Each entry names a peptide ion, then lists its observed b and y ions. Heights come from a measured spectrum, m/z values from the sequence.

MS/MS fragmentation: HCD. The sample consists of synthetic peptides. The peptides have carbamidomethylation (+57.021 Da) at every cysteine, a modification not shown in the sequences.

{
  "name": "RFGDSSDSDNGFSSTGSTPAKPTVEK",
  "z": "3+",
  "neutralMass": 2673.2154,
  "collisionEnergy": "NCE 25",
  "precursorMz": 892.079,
  "mz": [147.113, 276.155, 375.224, 435.258, 476.225, 485.782, 529.298, 541.213, 557.809, 563.257, 569.723, 573.324, 608.333, 643.258, 650.289, 651.849, 686.774, 695.365, 701.419, 765.316, 768.899, 780.813, 797.410, 809.324, 852.348, 852.840, 854.431, 869.509, 903.364, 911.945, 955.461, 967.375, 970.557, 1051.457, 1057.589, 1081.418, 1100.006, 1114.610, 1138.440, 1200.041, 1215.658, 1259.564, 1264.562, 1285.508, 1302.690, 1372.540, 1389.722, 1459.572, 1560.620, 1617.641, 1704.673, 1805.721],
  "intensity": [18, 17, 5, 29, 30, 9, 6, 3, 16, 4, 33, 57, 9, 10, 3, 10, 10, 23, 8, 22, 4, 3, 8, 4, 6, 4, 20, 100, 3, 5, 9, 25, 18, 3, 13, 12, 13, 34, 31, 6, 15, 3, 9, 20, 15, 10, 16, 6, 6, 3, 3, 12],
  "ann": ["y1", "y2", "y3", "y8++", "b4", "y9++", "y10++", "b10++", "y11++", "b5", "b11++", "y5", "y12++", "b12++", "b6", "y13++", "b13++", "y14++", "y6", "b7", "y15++", "b15++", "y16++", "b16++", "b8", "b17++", "y17++", "y8", "b18++", "y18++", "y19++", "b9", "y9", "b21++", "y10", "b10", "y22++", "y11", "b11", "b24++", "y12", "y25++", "b25++", "b12", "y13", "b13", "y14", "b14", "b15", "b16", "b17", "b18"]
}

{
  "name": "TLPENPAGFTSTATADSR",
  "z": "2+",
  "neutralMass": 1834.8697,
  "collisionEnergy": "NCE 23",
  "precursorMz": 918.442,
  "mz": [175.119, 215.139, 262.151, 312.192, 377.178, 441.234, 448.215, 549.263, 555.277, 620.300, 641.307, 652.330, 698.329, 721.348, 723.367, 762.850, 780.389, 808.380, 811.376, 867.918, 909.427, 927.457, 1028.505, 1056.496, 1113.517, 1184.554, 1216.584, 1281.607, 1287.622, 1388.669, 1395.650, 1524.693, 1574.733, 1621.745],
  "intensity": [1, 2, 3, 1, 1, 1, 1, 1, 4, 1, 1, 1, 2, 1, 1, 1, 1, 2, 100, 1, 8, 2, 1, 2, 4, 1, 1, 13, 1, 1, 2, 1, 1, 1],
  "ann": ["y1", "b2", "y2", "b3", "y3", "b4", "y4", "y5", "b5", "y6", "y13++", "b6", "y14++", "y7", "b7", "y15++", "b8", "y8", "y16++", "y17++", "y9", "b9", "b10", "y10", "y11", "y12", "b12", "y13", "b13", "b14", "y14", "y15", "b16", "y16"]
}

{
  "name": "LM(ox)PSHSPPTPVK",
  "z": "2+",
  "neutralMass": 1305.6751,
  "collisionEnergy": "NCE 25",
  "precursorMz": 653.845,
  "mz": [147.113, 261.127, 343.234, 431.743, 445.212, 475.259, 523.785, 531.258, 541.334, 580.792, 582.270, 597.303, 638.387, 669.302, 725.419, 766.355, 862.478, 949.510, 964.456, 1046.563, 1160.577],
  "intensity": [5, 29, 11, 3, 2, 1, 100, 1, 1, 2, 4, 12, 15, 8, 10, 1, 5, 3, 8, 89, 4],
  "ann": ["y1", "b2", "y3", "y8++", "b4", "y9++", "y10++", "b10++", "y5", "b11++", "b5", "y11++", "y6", "b6", "y7", "b7", "y8", "y9", "b9", "y10", "b11"]
}

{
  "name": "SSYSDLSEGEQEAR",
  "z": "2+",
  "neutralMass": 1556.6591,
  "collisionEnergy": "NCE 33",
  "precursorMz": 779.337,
  "mz": [175.071, 175.119, 246.156, 338.135, 425.167, 503.257, 540.194, 689.321, 818.364, 905.396, 1018.480, 1133.507, 1220.539, 1383.602],
  "intensity": [9, 41, 13, 7, 7, 14, 10, 43, 52, 100, 41, 32, 42, 10],
  "ann": ["b2", "y1", "y2", "b3", "b4", "y4", "b5", "y6", "y7", "y8", "y9", "y10", "y11", "y12"]
}

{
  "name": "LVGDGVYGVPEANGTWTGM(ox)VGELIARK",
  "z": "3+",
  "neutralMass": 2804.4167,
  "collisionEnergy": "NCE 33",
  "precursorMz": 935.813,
  "mz": [147.113, 213.160, 270.181, 303.214, 374.251, 385.208, 442.230, 487.335, 541.298, 600.419, 688.871, 704.361, 729.462, 761.383, 786.483, 824.927, 860.446, 860.451, 885.552, 924.967, 957.504, 973.494, 1023.028, 1032.587, 1051.539, 1089.609, 1133.070, 1190.656, 1376.735, 1534.805, 1945.980],
  "intensity": [15, 56, 26, 13, 99, 26, 35, 31, 17, 30, 6, 6, 8, 24, 56, 9, 32, 32, 28, 12, 11, 100, 9, 9, 15, 49, 10, 33, 24, 14, 7],
  "ann": ["y1", "b2", "b3", "y2", "y3", "b4", "b5", "y4", "b6", "y5", "y12++", "b7", "y6", "b8", "y7", "y15++", "y16++", "b9", "y8", "y17++", "b10", "y18++", "y19++", "y9", "y20++", "y10", "y21++", "y11", "y12", "y14", "y18"]
}